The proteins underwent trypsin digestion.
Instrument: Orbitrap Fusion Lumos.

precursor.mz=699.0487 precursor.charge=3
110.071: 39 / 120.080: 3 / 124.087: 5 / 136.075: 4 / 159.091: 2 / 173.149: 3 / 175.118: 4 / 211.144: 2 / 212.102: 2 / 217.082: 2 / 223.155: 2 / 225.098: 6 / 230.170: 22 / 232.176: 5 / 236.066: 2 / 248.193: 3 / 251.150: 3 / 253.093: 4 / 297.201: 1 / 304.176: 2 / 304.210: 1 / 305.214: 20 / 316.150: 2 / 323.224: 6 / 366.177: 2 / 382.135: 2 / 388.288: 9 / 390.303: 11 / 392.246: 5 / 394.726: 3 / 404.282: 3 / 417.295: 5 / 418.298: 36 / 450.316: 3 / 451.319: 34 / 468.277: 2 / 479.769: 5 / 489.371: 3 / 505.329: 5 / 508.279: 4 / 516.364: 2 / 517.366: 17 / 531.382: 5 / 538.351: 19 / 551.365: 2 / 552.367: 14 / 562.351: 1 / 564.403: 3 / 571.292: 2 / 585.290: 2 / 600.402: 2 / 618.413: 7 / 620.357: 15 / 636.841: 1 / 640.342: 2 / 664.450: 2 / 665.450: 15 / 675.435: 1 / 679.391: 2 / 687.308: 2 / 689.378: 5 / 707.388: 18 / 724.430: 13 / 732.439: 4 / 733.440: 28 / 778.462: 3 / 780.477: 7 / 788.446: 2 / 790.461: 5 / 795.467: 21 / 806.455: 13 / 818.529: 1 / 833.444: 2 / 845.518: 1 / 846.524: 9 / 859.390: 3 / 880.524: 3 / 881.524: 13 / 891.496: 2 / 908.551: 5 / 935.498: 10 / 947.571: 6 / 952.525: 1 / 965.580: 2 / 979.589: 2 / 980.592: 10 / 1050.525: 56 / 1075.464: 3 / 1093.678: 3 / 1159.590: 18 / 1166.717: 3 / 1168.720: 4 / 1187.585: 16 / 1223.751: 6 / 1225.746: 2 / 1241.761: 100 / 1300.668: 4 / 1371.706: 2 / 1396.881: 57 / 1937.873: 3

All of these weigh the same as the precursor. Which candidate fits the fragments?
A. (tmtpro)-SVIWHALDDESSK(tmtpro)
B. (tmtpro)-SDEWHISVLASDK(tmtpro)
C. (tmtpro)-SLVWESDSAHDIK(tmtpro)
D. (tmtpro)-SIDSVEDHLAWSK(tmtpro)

Choice D ((tmtpro)-SIDSVEDHLAWSK(tmtpro)).

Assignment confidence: 99%
Assigned peaks:
451.319	y1
538.351	y2
724.430	y3
795.467	y4
908.551	y5
392.246	b1
505.329	b2
620.357	b3
707.388	b4
806.455	b5
935.498	b6
1050.525	b7
1187.585	b8
1300.668	b9
1371.706	b10
689.378	b4-H2O
788.446	b5-H2O
585.290	b8-H2O 2+
679.391	a4
778.462	a5
1159.590	a8
316.150	IDS internal
366.177	DHL internal
382.135	EDH internal
110.071	immonium H
159.091	immonium W
305.214	cleaved tag